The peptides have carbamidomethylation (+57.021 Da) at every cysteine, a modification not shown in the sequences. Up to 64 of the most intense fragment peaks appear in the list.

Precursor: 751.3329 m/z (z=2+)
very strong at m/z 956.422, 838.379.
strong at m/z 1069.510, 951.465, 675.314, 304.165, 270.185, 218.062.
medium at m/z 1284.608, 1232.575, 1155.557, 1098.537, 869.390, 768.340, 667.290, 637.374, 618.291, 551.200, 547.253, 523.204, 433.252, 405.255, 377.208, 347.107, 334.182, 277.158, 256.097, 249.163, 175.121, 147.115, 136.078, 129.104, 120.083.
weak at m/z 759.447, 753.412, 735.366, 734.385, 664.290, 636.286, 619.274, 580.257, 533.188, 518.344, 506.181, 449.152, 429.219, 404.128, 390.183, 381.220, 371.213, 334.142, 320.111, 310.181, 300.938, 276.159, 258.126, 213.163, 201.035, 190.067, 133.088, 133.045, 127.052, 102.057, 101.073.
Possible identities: {"GCEGFIYGAGADER": "very strong"}
Calculated mass: 1500.6303 Da; Mass error: +13.9 ppm; Share of listed intensity explained: 54%; Bonds covered: 10 of 13; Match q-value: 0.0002; Protein: NAD(P)-dependent oxidoreductase (RAK27_09395, A0AAW9K634); Protein positions: 68-81; Protein's organism: Carnobacterium maltaromaticum; Measured neutral mass: 1500.651 Da
Peaks accounted for:
- 102.06: immonium E
- 120.08: immonium F
- 133.05: immonium C(cam)
- 136.08: immonium Y
- 175.12: y1
- 190.07: a2
- 218.06: b2
- 249.16: IY-CO internal
- 277.16: IY internal
- 304.17: y2
- 334.14: EGF internal
- 334.18: IYG internal
- 347.11: b3
- 404.13: b4
- 523.20: a5
- 533.19: b5-H2O
- 547.25: y5
- 551.20: b5
- 618.29: y6
- 636.29: a6
- 664.29: b6
- 675.31: y7
- 838.38: y8
- 951.47: y9
- 1098.54: y10
- 1155.56: y11
- 1284.61: y12
Looks chimeric with: VGIYISTTSACSSR, charge 2, m/z 751.38; its peaks: b3 270.19, b4 433.25, y5 580.26, y6 667.29, y7 768.34, y8 869.39, y9 956.42, y10 1069.51, y11 1232.58

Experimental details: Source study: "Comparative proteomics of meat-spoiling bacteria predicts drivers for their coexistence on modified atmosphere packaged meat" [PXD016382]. Conditions of this sample: material: bacterial cells; medium: meat simulation medium; time: exponential growth phase. Protease: trypsin. Precursors were fragmented using HCD; instrument: Q Exactive HF-X.